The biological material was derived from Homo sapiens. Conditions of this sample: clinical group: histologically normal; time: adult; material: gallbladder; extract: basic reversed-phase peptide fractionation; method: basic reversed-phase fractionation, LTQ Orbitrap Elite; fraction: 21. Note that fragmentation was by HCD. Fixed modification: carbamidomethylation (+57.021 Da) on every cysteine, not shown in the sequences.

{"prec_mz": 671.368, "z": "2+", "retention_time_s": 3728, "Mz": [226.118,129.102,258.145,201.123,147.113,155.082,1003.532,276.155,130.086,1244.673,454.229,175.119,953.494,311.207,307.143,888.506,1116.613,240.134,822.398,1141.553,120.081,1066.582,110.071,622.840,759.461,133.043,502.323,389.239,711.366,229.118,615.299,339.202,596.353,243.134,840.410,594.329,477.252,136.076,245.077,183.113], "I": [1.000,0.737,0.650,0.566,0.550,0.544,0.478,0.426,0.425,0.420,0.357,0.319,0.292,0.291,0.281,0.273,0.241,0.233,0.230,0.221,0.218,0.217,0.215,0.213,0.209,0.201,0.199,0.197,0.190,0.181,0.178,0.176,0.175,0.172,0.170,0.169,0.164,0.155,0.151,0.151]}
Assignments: 147.113 -> y1 +K; 276.155 -> y2 +E; 389.239 -> y3 +I; 502.323 -> y4 +L; 759.461 -> y6 +KE; 888.506 -> y7 +E; 1003.532 -> y8 +D; 1116.613 -> y9 +L; 594.329 -> y10++ +A; 1244.673 -> y11 +G; 622.840 -> y11++; 155.082 -> b2 +PG; 226.118 -> b3 +A; 339.202 -> b4 +L; 454.229 -> b5 +D; 711.366 -> b7 +EK; 840.410 -> b8 +E; 953.494 -> b9 +L; 477.252 -> b9++; 1066.582 -> b10 +I; 129.102 -> y1-H2O; 130.086 -> y1-NH3; 258.145 -> y2-H2O; 822.398 -> b8-H2O; 311.207 -> a4; 201.123 -> internal LD-CO; 229.118 -> internal LD; 243.134 -> internal EL; 245.077 -> internal DE
What it could be:
1. PGALDEKELIEK (confident, 99%)
Mods: none
Formula: C59H100N14O21
Bond coverage: 11 of 11
Protein: ADP-ribosylation factor-like protein 8A (ARL8A, Q96BM9)
Measured neutral mass: 1340.721 Da